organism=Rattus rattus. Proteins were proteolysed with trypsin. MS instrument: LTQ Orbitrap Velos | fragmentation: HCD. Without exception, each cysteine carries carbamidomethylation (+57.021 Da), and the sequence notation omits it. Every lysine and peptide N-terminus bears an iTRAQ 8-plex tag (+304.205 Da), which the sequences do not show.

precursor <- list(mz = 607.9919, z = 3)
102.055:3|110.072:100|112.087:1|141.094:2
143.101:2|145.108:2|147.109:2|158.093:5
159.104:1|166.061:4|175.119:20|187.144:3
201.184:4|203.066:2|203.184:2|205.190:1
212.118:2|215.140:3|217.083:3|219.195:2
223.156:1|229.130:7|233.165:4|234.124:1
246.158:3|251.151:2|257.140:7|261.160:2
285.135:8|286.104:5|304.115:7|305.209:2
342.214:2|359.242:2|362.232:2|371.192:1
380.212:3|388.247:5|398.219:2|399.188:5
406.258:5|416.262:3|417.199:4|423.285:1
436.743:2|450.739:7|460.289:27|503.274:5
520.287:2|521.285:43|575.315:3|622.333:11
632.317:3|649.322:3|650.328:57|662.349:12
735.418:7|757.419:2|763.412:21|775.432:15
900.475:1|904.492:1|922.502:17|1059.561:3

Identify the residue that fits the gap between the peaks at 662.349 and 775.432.
Observed difference: 113.083. Matching residue: leucine or isoleucine (L/I). Residue mass: 113.084.

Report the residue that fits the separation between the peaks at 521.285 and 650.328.
Gap of 129.043 observed, consistent with residue mass 129.043 for glutamate (E).

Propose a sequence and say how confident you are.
{"TDEIHFLSDTLAR": 0.99}

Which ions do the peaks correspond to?
175.119 is y1, 246.158 is y2, 359.242 is y3, 460.289 is y4, 575.315 is y5, 662.349 is y6, 775.432 is y7, 922.502 is y8, 1059.561 is y9, 406.258 is b1, 521.285 is b2, 650.328 is b3, 763.412 is b4, 900.475 is b5, 450.739 is b5 2+, 158.093 is y1-NH3, 229.130 is y2-NH3, 342.214 is y3-NH3, 757.419 is y7-H2O, 904.492 is y8-H2O, 503.274 is b2-H2O, 632.317 is b3-H2O, 622.333 is a3, 735.418 is a4, 187.144 is internal-TL-CO, 203.066 is internal-SD, 215.140 is internal-TL, 217.083 is internal-DT, 223.156 is internal-IH-CO, 233.165 is internal-FL-CO, 251.151 is internal-IH, 257.140 is internal-HF-CO, 261.160 is internal-FL, 285.135 is internal-HF, 286.104 is internal-SDT-H2O, 304.115 is internal-SDT, 398.219 is internal-IHF, 417.199 is internal-LSDT, 102.055 is E immonium, 110.072 is H immonium, 112.087 is R-NH3 immonium, 305.209 is whole tag

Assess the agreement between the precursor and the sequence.
Error -2.0 ppm vs. calculated m/z 607.9931.